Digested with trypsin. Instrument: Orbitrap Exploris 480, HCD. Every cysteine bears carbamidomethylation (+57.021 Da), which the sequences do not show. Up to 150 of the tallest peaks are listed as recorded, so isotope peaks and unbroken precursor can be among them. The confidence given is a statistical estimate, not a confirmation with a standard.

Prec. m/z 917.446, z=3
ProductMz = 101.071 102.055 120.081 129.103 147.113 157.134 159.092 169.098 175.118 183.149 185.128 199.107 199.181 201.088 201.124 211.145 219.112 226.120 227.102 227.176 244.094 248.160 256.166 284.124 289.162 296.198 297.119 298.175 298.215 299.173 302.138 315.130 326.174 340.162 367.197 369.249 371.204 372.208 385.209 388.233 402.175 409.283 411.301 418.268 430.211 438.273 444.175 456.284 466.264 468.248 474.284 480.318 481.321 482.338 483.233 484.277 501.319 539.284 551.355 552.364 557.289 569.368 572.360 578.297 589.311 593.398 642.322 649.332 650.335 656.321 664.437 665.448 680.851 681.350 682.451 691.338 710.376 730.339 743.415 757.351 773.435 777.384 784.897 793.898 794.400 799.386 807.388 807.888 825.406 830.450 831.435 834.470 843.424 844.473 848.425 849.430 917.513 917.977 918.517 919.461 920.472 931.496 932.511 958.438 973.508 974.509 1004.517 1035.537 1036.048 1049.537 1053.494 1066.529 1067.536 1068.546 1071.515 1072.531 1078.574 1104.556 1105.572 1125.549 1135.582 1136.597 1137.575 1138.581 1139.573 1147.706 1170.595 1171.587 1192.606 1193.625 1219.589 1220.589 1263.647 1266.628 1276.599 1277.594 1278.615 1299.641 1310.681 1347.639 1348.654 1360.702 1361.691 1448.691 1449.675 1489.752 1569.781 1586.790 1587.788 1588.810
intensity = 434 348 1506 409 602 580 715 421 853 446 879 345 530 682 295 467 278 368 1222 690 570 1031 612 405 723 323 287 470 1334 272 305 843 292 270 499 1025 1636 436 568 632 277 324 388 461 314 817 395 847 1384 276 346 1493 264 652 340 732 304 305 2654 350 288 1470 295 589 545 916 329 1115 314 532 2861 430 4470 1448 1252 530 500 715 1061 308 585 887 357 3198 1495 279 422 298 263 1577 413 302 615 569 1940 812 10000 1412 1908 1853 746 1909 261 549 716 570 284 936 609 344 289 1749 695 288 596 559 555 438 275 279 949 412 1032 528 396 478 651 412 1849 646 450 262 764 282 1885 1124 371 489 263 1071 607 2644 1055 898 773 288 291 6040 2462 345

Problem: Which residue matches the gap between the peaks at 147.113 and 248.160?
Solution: A difference of 101.047 is observed; it matches threonine (T), residue mass 101.048.

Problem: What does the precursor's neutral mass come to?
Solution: It is 2749.316 Da, since (m/z − 1.00728) × 3 gives that value.

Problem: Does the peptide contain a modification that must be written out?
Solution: No, none.

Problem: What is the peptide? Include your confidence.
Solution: AGWSVNDLDLVEANEAFAAQACAVTK (99%)

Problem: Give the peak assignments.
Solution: 147.11 = y1, 248.16 = y2, 418.27 = y4, 578.30 = y5, 649.33 = y6, 777.38 = y7, 848.43 = y8, 919.46 = y9, 1066.53 = y10, 1137.58 = y11, 1266.63 = y12, 1125.55 = y21^2, 402.18 = b4, 958.44 = b9, 1071.52 = b10, 1170.60 = b11, 1299.64 = b12, 129.10 = y1-H2O, 201.12 = y4-NH3^2, 483.23 = b5-H2O, 825.41 = b8-H2O, 1053.49 = b10-H2O, 101.07 = a2, 102.06 = immonium E, 120.08 = immonium F, 159.09 = immonium W, 650.34 = y6 13C, 849.43 = y8 13C, 920.47 = y9 13C, 1067.54 = y10 13C, 1068.55 = y10 13C2, 1138.58 = y11 13C
Likely also present: ILAIASIPISSVPEPAGGFTSGNALVNR (3+), giving 175.12 = y1, 227.18 = b2, 289.16 = y2, 298.22 = b3, 388.23 = y3, 482.34 = b5, 569.37 = b6, 682.45 = b7, 743.42 = y7, 830.45 = y8, 931.50 = y9, 1135.58 = y11, 1192.61 = y12, 1263.65 = y13, 1360.70 = y14, 1586.79 = y16